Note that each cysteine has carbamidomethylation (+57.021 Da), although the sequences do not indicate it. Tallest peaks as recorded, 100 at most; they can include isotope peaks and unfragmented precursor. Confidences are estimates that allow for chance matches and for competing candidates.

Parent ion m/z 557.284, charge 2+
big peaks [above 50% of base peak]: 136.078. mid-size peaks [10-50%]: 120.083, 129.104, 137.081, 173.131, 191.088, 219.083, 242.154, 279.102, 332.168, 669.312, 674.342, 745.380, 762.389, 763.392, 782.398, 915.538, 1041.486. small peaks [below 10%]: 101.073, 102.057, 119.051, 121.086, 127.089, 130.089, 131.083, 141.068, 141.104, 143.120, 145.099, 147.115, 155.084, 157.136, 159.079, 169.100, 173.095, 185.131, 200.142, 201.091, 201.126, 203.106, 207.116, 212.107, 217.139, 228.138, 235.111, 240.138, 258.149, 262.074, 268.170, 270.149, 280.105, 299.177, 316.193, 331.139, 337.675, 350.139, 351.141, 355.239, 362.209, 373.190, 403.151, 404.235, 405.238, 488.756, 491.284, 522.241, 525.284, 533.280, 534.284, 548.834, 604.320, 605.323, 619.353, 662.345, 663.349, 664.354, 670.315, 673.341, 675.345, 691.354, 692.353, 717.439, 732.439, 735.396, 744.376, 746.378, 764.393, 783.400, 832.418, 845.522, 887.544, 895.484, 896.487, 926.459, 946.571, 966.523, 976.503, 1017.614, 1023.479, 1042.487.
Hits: {"M[+15.9949]ALIFCNTK": 0.99}
PTMs: oxidation on M1
Molecular formula: C48H80N12O14S2
Calculated mass: 1112.5358 Da
Share of listed intensity explained: 24%
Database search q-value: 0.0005
Order not fixed by the main ion series: N7-T8
Peak assignments: y1 147.115, y3 362.209, y4 522.241, y5 669.312, y6 782.398, y7 895.484, y8 966.523, b2 219.083, b3 332.168, y1-H2O 129.104, y1-NH3 130.089, b2-CH4SO 155.084, b3-CH4SO 268.170, a2 191.088, precursor-CH4SO^2 525.284, imm. F 120.083, imm. F M+1 121.086, y5 M+1 670.315, y6 M+1 783.400, y7 M+1 896.487

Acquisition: Sample conditions: material: bacterial cells; medium: meat simulation medium; time: exponential growth phase. Proteins were digested with trypsin. Which instrument and fragmentation? Q Exactive HF-X and HCD.